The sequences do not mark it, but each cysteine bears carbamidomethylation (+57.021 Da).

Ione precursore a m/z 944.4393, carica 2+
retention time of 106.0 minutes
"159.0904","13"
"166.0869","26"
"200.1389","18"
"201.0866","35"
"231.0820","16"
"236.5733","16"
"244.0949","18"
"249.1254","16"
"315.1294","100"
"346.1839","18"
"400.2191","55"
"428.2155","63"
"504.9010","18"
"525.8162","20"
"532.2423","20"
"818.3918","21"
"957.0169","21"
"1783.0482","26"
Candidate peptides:
1) AENIIVSDTFLDDMSAF	0.80
Measured neutral mass: 1886.864 Da
Interpreted peaks: 166.0869 is y(1) +F; 201.0866 is b(2) +AE; 315.1294 is b(3) +N; 428.2155 is b(4) +I; 400.2191 is a(4); 244.0949 is internal EN; 249.1254 is internal TF

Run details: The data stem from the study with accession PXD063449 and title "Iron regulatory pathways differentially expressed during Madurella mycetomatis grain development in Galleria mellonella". The sample was obtained from Madurella mycetomatis. Conditions of this sample: strain: MM55; material: mycelia; treatment: iron limitation; time: 7 days; medium: iron-deplete yeast nitrogen base with glucose and glutamine, pH 6.5; extract: SDS lysate, FASP tryptic digest. Digestion enzyme: trypsin. Recorded with HCD fragmentation (instrument: Q Exactive).